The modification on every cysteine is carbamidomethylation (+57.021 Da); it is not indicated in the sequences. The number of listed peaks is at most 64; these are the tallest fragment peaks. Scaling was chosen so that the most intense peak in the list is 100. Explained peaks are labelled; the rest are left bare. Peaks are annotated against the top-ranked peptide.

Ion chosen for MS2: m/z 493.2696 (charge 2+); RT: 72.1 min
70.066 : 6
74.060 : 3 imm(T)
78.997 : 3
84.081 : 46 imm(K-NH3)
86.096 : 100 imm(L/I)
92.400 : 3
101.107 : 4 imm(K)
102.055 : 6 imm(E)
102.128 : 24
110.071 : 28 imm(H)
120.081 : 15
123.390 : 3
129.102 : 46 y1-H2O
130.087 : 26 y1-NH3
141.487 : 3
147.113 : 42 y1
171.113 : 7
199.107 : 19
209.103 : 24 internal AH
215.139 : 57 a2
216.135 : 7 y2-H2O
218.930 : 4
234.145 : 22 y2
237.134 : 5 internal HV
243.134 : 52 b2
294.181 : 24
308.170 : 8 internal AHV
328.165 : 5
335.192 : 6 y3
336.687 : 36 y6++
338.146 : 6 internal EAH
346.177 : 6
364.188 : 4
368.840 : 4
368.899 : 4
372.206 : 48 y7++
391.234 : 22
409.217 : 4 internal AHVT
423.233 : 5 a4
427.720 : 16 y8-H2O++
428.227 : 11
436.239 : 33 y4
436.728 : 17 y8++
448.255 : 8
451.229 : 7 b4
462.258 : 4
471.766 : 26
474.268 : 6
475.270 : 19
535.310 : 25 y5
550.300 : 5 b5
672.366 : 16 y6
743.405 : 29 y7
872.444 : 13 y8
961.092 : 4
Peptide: LEAHVTTSK (99%)
PTMs: none | Elemental formula: C42H72N12O15 | Precursor mass error: +0.6 ppm | Cleavages seen: 8 of 8 | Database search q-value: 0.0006

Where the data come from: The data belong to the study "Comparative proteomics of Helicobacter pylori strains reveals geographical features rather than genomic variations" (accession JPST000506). Conditions of this sample: organism: Helicobacter pylori. The proteins were cleaved with trypsin.